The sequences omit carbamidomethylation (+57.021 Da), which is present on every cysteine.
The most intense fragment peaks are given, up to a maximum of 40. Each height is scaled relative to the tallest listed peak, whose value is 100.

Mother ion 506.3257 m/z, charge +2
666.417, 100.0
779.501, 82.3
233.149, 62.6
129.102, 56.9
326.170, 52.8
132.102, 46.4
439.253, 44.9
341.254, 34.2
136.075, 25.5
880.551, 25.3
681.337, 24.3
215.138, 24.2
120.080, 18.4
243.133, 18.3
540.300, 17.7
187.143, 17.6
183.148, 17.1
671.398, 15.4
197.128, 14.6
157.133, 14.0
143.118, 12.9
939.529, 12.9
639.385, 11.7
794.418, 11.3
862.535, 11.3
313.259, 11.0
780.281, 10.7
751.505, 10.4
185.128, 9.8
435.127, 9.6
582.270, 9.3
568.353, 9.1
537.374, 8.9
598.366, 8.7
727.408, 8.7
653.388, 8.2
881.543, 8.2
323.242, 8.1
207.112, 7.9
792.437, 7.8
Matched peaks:
b6+ 666.417
b7+ 779.501
y2+ 233.149
int(PVE) 326.170
y1+ 132.102
int(PVEI) 439.253
b3+ 341.254
b8+ 880.551
y2-H2O+ 215.138
int(EI) 243.133
int(PVEIT) 540.300
y6+ 671.398
int(VP) 197.128
b8-H2O+ 862.535
a3+ 313.259
a7+ 751.505
b5+ 537.374
y6-H2O+ 653.388
b3-H2O+ 323.242
Proposed sequence: KIVPVEITI
Reliability: 0.99
PTMs: none
Chemical formula: C48H86N10O13
Precursor mass error: -0.7 ppm
Matched intensity: 66%
Bond coverage: 5 of 8
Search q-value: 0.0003
Observed mass: 1010.637 Da

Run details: Sample conditions: organism: Homo sapiens infected with Mycobacterium bovis BCG; strain: THP-1; material: macrophage-like cells (PMA-differentiated); treatment: infection with BCG-GFP; extract: HLA class I-bound peptides (W6/32 immunoprecipitation); fraction: pooled odd HPLC fractions. No protease was used to prepare these peptides. Instrument: Orbitrap Fusion Lumos.